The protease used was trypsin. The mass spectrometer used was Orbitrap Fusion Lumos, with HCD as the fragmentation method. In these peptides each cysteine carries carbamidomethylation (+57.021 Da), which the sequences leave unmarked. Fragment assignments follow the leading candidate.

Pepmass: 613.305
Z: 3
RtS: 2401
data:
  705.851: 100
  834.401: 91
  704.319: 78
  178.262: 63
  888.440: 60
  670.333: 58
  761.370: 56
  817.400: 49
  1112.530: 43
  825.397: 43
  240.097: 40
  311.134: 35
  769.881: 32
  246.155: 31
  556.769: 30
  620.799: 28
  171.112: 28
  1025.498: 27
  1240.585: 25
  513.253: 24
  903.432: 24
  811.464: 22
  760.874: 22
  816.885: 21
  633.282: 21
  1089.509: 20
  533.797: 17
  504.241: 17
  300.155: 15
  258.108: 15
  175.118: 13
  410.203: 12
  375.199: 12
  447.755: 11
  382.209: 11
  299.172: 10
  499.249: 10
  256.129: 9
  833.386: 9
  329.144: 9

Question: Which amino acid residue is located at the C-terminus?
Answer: Arginine [R].

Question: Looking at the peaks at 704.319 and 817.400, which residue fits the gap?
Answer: Difference 113.081, in line with leucine or isoleucine (L/I) (residue mass 113.084).

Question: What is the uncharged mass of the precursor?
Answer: The calculation (m/z − 1.00728) × 3 returns 1836.893 Da.

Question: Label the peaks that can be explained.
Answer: {"y1": 175.12, "y2": 246.16, "y3": 375.20, "y4": 504.24, "y5": 633.28, "y6": 704.32, "y7": 817.40, "y8": 888.44, "y9": 1025.50, "y9++": 513.25, "y10": 1112.53, "y10++": 556.77, "y11": 1240.59, "y11++": 620.80, "y12++": 670.33, "y13++": 705.85, "y14++": 769.88, "y15++": 834.40, "b2": 171.11, "b3": 300.16, "b5": 499.25, "y14-H2O++": 760.87, "y14-NH3++": 761.37, "y15-H2O++": 825.40, "b4-H2O": 410.20, "internal EQ-H2O": 240.10, "internal EQ": 258.11, "internal QAV": 299.17, "internal EQA-H2O": 311.13, "internal EQA": 329.14}

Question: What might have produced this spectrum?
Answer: GIEQAVQSHAIAEEEAR
How sure: confident, 99%

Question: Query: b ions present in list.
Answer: b2, b3 and b5.

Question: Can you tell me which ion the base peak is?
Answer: It is y13++ at m/z 705.851: the last 13 residues (AVQSHAIAEEEAR), charge 2+.